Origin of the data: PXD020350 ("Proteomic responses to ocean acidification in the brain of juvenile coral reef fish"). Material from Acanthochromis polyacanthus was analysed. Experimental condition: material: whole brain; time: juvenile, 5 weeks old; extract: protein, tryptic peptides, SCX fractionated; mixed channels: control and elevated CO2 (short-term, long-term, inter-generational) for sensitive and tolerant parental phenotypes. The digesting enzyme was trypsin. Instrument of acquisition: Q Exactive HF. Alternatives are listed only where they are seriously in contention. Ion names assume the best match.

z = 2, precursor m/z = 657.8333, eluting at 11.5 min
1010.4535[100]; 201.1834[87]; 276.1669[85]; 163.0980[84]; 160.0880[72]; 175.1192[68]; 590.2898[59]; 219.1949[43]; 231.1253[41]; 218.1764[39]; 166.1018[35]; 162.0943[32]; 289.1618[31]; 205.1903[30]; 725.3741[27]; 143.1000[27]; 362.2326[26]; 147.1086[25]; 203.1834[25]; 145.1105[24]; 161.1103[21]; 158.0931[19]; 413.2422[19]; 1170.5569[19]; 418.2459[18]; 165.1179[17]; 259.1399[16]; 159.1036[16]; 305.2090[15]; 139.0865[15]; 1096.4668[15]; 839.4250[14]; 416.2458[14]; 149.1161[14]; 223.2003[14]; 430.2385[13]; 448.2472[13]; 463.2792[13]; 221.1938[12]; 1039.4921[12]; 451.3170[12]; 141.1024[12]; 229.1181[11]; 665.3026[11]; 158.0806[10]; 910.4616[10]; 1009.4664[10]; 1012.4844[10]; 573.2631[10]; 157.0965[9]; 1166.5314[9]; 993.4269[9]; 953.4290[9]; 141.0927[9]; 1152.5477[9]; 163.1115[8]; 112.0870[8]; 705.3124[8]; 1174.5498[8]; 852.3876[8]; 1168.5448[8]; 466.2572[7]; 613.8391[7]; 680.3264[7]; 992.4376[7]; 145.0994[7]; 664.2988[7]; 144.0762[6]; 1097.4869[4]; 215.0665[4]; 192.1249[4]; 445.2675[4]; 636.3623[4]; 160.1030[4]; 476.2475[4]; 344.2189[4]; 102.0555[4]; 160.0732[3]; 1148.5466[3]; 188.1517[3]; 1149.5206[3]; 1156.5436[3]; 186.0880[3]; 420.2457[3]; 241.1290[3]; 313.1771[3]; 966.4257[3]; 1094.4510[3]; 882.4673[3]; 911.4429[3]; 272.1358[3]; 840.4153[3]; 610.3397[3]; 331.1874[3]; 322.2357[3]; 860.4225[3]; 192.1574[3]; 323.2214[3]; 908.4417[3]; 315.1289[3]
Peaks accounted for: 276.1669 y2 | 175.1192 y1 | 590.2898 y5 | 725.3741 b4 | 362.2326 b1 | 158.0931 y1-17 | 259.1399 y2-17 | 839.4250 b5 | 463.2792 b2 | 1039.4921 b7 | 910.4616 b6 | 573.2631 y5-17 | 953.4290 y8 | 112.0870 imm(R-17) | 705.3124 y6 | 852.3876 y7 | 445.2675 b2-18 | 476.2475 y4 | 102.0555 imm(E) | 882.4673 a6 | 610.3397 b3 | 315.1289 int NAE
Proposed sequence: (+304.21)-GTFDNAETR
Est. probability: 0.99
PTMs: an iTRAQ 8-plex tag on the N-terminus
Theoretical neutral mass: 1313.6518 Da
Precursor error: +0.2 ppm
Share of listed intensity explained: 25%
From protein: Cytoplasmic dynein 1 heavy chain 1 (A0A3Q1GM75)
Residues: 1089-1097
Precursor neutral mass: 1313.652 Da